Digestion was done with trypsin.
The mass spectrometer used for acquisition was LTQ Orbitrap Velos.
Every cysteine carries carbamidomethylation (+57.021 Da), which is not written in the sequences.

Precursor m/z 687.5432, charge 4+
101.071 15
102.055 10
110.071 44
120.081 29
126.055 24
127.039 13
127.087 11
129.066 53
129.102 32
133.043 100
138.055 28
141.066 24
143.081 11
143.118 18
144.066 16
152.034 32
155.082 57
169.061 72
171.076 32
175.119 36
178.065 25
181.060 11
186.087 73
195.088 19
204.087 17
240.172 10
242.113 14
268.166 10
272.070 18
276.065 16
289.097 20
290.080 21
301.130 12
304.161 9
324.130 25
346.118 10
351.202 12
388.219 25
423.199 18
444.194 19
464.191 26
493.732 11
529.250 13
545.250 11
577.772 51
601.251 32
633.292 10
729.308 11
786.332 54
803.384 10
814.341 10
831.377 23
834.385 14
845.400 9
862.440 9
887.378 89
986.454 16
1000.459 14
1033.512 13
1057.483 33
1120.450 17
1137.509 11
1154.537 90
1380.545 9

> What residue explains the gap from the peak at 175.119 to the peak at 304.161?
The observed gap, 129.042, agrees with the residue mass of glutamate (E), 129.043.

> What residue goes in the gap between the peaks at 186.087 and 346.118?
With a residue mass of 160.031, cysteine (C) with carbamidomethylation matches the gap of 160.031.

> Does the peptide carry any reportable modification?
The answer is no.

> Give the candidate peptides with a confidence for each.
GQCDIRTGQCECQPGITGQHCER 99%

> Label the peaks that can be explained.
mz,ion
101.071,imm. Q
102.055,imm. E
110.071,imm. H
127.087,internal-PG-CO
133.043,imm. C(cam)
155.082,internal-PG
169.061,b2-NH3
175.119,y1
186.087,b2
268.166,internal-PGI
272.070,internal-CE-H2O
276.065,internal-CD
289.097,internal-QC
290.080,internal-CE
301.130,y4++
304.161,y2
346.118,b3
444.194,y7++
464.191,y3
529.250,y9++
545.250,internal-CDIR
577.772,y10++
601.251,y4
633.292,y11-NH3++
729.308,y5
786.332,y6
803.384,a7
831.377,b7
887.378,y7
1000.459,y8
1057.483,y9
1137.509,y10-NH3
1154.537,y10

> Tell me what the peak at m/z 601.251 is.
At m/z 601.251 the ion is y4, which denotes the last 4 residues (HCER), charge 1+.

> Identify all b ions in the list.
b2, b3 and b7.

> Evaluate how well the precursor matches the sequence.
By calculation the m/z is 687.5430, which means an error of +0.3 ppm.

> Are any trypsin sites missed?
After R6; 1 in total.